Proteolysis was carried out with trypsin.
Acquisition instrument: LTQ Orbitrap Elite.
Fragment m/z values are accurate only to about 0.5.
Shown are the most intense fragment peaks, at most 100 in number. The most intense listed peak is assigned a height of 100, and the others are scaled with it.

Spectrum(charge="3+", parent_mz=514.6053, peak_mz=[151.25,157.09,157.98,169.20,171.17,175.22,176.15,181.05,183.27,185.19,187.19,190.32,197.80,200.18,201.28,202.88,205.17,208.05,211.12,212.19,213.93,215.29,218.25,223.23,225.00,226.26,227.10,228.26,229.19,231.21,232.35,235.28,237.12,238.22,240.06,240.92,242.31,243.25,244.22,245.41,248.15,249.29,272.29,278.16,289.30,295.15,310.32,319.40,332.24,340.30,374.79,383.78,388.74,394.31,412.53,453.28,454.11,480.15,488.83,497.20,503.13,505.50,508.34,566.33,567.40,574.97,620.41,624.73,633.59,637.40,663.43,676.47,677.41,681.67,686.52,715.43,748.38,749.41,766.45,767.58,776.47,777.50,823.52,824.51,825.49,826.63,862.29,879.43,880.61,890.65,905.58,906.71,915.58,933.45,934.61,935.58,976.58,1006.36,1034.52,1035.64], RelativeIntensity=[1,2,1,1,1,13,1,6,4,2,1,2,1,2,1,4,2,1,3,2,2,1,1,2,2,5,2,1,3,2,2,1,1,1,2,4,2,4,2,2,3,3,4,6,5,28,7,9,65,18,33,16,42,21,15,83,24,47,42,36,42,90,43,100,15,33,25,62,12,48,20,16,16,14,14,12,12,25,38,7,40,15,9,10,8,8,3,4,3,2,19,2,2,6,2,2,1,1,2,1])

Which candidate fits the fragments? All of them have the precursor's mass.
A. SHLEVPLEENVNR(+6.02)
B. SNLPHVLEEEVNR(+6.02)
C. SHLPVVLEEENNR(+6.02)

Which one? A, SHLEVPLEENVNR(+6.02).

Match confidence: 0.99
Ion assignments: 181.05 y1, 295.15 y2, 394.31 y3, 508.34 y4, 637.40 y5, 319.40 y5^2, 766.45 y6, 383.78 y6^2, 879.43 y7, 976.58 y8, 488.83 y8^2, 566.33 b5, 663.43 b6, 332.24 b6^2, 776.47 b7, 388.74 b7^2, 905.58 b8, 453.28 b8^2, 1034.52 b9, 574.97 b10^2, 624.73 b11^2, 681.67 b12^2, 278.16 y2-NH3, 620.41 y5-NH3, 748.38 y6-H2O, 749.41 y6-NH3, 567.40 b5+i, 767.58 y6+i, 777.50 b7+i, 880.61 y7+i, 906.71 b8+i